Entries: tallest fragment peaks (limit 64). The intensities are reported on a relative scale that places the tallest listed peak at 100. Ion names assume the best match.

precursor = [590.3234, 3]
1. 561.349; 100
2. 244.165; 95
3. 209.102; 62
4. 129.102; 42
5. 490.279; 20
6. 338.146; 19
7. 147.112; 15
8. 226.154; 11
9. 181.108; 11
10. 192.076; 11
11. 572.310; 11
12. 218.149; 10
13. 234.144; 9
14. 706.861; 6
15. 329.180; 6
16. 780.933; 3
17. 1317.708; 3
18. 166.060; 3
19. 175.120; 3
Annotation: 129.102 y1-18, 147.112 y1, 181.108 a2, 209.102 b2, 226.154 y2-18, 244.165 y2, 338.146 b3, 706.861 b13^2, 780.933 y14^2
Proposed peptide: AHEAGDKVKVDYVIPK, 0.90
Theoretical neutral mass: 1767.9519 Da | Precursor error: -2.0 ppm | Intensity explained: 60% | Bonds covered: 5 of 15 | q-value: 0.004 | Taxon: Pseudomonas putida

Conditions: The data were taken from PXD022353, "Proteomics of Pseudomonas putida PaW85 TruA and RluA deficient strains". The origin of the sample is Pseudomonas putida KT2440. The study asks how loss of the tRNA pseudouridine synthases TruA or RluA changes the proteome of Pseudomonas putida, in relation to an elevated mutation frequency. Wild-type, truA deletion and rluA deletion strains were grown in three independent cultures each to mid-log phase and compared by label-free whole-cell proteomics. The proteins were cleaved with trypsin. Acquisition instrument: LTQ Orbitrap XL.